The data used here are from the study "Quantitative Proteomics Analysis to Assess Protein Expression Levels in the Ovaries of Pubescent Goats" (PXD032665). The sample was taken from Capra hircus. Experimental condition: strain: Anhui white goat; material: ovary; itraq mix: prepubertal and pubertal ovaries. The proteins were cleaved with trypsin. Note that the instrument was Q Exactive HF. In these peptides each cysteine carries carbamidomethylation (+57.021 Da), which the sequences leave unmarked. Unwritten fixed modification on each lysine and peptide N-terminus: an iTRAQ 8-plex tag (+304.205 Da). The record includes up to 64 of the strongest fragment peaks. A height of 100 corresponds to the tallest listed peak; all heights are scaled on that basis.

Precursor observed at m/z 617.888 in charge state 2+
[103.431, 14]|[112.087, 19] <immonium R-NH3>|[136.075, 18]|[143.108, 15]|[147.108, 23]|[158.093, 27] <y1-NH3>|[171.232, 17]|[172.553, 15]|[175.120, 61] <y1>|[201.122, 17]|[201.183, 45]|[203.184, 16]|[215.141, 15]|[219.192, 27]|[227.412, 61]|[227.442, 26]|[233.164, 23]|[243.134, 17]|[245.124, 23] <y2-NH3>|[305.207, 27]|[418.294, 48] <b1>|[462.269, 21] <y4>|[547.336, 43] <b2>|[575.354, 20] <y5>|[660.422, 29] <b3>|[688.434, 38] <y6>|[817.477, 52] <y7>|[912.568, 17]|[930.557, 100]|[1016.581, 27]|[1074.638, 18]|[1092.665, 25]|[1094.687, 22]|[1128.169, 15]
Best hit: LELLSLSR
Match probability: 98%
Modified residues: only the fixed ones
Molecular formula: C48[13C]7H99N14[15N]O16
Calculated monoisotopic mass: 1233.7599 Da
Share of listed intensity explained: 39%
Order not shown by the fragments: S5-S7